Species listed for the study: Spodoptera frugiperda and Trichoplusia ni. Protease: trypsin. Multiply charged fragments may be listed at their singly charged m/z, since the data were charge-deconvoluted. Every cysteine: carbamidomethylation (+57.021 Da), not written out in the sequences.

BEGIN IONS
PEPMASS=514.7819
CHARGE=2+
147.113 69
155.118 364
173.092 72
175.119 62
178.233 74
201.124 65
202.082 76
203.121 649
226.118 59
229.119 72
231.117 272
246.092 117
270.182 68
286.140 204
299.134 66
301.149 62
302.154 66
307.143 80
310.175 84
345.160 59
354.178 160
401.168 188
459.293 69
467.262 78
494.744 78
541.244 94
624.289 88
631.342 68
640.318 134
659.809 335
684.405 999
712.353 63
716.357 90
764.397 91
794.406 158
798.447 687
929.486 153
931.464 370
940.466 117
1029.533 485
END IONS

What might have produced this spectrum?
- VMNPQQIAK (almost certain)

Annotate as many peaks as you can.
684.41 is y6, 798.45 is y7, 203.12 is a2, 231.12 is b2, 354.18 is internal PQQ, 929.49 is y8, 246.09 is internal MN, 467.26 is internal PQQI, 147.11 is y1, 459.29 is y4, 201.12 is y2-NH3, 345.16 is b3, 226.12 is internal PQ